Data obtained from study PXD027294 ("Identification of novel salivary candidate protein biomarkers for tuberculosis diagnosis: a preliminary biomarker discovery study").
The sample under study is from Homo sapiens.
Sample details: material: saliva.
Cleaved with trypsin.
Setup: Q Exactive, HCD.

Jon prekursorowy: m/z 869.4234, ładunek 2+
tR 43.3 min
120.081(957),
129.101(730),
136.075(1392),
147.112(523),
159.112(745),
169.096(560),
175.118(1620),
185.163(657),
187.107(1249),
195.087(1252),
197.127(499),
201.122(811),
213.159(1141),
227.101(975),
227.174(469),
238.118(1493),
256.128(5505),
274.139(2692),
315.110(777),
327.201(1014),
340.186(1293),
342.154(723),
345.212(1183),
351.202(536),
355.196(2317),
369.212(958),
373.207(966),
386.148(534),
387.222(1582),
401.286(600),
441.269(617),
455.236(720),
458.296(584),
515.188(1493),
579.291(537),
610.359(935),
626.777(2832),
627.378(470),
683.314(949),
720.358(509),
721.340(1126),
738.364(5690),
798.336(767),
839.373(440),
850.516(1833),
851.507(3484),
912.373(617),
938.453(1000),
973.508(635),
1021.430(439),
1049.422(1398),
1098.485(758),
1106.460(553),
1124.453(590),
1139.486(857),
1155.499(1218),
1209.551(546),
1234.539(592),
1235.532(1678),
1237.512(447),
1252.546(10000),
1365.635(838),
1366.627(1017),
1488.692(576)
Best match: VSSVLPGC(+57.02)AEPWNHGK
Confidence: 99%
Also possible: n/a
PTMs: carbamidomethylation on C8
Elemental formula: C76H116N22O23S
Calculated monoisotopic mass: 1736.8304 Da
Error: +1.0 ppm
Share of listed intensity explained: 65%
Organism: Homo sapiens
Termini: one end was not made by the enzyme
Order not shown by the fragments: V1-S2, A9-E10, P11-W12, N13-G15
Identified fragments: 129.101 y1-H2O | 147.112 y1 | 159.112 a2 | 169.096 b2-H2O | 185.163 int(VL-CO) | 187.107 b2 | 195.087 int(HG) | 213.159 int(VL) | 227.101 int(EP) | 256.128 b3-H2O | 274.139 b3 | 315.110 int(PGC(+57.02)) | 345.212 a4 | 355.196 b4-H2O | 373.207 b4 | 386.148 int(PGC(+57.02)A) | 387.222 int(SSVL) | 455.236 y4 | 515.188 int(PGC(+57.02)AE) | 626.777 y11++ | 683.314 y12++ | 721.340 y6-NH3 | 738.364 y6 | 938.453 y8 | 1098.485 y9 | 1155.499 y10 | 1234.539 y11-H2O | 1235.532 y11-NH3 | 1252.546 y11 | 1365.635 y12 | 1366.627 y12 isotope